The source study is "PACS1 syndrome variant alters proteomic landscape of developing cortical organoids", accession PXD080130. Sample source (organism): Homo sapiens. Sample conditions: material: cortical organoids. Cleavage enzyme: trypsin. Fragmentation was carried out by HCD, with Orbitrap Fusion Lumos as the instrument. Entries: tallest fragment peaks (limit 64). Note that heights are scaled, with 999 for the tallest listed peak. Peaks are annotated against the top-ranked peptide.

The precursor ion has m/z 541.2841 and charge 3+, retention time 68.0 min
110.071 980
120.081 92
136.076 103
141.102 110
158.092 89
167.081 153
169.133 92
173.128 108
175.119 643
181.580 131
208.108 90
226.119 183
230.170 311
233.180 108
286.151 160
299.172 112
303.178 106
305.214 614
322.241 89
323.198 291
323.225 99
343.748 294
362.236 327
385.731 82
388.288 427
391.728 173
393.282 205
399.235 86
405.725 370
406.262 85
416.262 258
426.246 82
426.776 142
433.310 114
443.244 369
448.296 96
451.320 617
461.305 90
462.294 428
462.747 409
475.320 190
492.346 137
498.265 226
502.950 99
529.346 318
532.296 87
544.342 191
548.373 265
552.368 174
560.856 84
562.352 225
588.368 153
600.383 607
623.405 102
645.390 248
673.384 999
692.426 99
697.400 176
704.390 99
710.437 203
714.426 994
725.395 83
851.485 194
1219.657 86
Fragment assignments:
b4-H3PO4	673.384
y6	714.426
imm. H	110.071
y1	175.119
tag ion	305.214
y5	600.383
b6-H3PO4++	462.747
b5-H3PO4++	405.725
b1	362.236
y4	529.346
y3	416.262
b7-H3PO4++	498.265
y7	851.485
b3-H3PO4	544.342
b2	475.320
y6-NH3	697.400
y2-NH3	286.151
int(NAL)	299.172
y2	303.178
y1-NH3	158.092
y3-NH3	399.235
y7++	426.246
Likeliest peptide: [+304.2071]-GLS[+79.9663]EHNALLQR
Match confidence: 0.99
Alternative assignments: none found
Calculated monoisotopic mass: 1620.8310 Da
Precursor mass error: -0.3 ppm
Source protein: Voltage-dependent N-type calcium channel subunit alpha-1B (CACNA1B, Q00975)
Order taken from the database: S3-E4